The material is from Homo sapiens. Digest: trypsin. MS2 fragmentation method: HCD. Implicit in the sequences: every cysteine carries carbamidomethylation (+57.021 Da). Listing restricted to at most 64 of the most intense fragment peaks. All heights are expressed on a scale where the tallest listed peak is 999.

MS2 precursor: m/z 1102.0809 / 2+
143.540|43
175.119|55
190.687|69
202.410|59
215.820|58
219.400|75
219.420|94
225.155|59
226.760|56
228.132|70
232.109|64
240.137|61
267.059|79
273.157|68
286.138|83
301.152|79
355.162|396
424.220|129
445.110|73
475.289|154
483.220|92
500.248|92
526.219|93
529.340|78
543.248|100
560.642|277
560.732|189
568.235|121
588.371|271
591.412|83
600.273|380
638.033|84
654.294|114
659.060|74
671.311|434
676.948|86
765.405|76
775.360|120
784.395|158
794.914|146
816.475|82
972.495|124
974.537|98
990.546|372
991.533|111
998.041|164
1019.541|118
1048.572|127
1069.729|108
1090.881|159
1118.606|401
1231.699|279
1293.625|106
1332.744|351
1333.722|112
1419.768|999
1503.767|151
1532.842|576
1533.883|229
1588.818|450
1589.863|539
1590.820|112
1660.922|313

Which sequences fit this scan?
(carb)-SGLNQGAISTLQSSDILNLTK (prob. 99%)

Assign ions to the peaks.
m/z 228.13: internal LN
m/z 273.16: a3
m/z 301.15: b3
m/z 475.29: y4
m/z 526.22: b5-NH3
m/z 543.25: b5
m/z 588.37: y5
m/z 600.27: b6
m/z 654.29: b7-NH3
m/z 671.31: b7
m/z 784.40: b8
m/z 816.48: y7
m/z 990.55: y9
m/z 1118.61: y10
m/z 1231.70: y11
m/z 1332.74: y12
m/z 1419.77: y13
m/z 1532.84: y14
m/z 1660.92: y16